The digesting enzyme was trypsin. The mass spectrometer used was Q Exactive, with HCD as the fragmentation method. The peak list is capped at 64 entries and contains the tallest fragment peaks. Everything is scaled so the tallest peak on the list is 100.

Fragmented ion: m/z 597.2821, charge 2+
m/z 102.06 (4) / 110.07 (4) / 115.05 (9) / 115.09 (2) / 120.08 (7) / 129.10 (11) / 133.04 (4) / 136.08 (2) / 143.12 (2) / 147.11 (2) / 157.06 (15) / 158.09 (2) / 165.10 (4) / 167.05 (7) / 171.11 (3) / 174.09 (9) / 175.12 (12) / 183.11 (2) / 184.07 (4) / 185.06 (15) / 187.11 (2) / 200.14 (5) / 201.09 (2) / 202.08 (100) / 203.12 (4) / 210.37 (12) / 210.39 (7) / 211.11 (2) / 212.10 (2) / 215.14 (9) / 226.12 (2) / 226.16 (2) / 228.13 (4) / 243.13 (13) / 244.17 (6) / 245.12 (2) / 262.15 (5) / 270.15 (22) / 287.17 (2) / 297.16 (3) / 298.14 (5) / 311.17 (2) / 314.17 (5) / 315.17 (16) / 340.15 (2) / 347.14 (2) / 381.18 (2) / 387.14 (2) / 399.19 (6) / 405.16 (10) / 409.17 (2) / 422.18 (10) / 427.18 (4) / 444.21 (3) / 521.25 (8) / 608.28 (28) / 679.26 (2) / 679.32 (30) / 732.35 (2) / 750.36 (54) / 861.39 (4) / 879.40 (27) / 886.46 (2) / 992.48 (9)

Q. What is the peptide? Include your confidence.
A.
1) SNLEAASVC(+57.02)SR [very strong]

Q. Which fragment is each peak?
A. imm. E at 102.06, imm. C(cam) at 133.04, y1-NH3 at 158.09, a2 at 174.09, y1 at 175.12, b2-H2O at 184.07, b2-NH3 at 185.06, int(SV) at 187.11, int(NL-CO) at 200.14, int(EA) at 201.09, b2 at 202.08, int(LE-CO) at 215.14, int(NL) at 228.13, int(LE) at 243.13, y2-NH3 at 245.12, y2 at 262.15, a3 at 287.17, b3-H2O at 297.16, b3-NH3 at 298.14, int(LEA) at 314.17, b3 at 315.17, int(SVC(+57.02)) at 347.14, y3-NH3 at 405.16, y3 at 422.18, b4-NH3 at 427.18, b4 at 444.21, y4 at 521.25, y5 at 608.28, y6 at 679.32, y7-H2O at 732.35, y7 at 750.36, y8-H2O at 861.39, y8 at 879.40, y9 at 992.48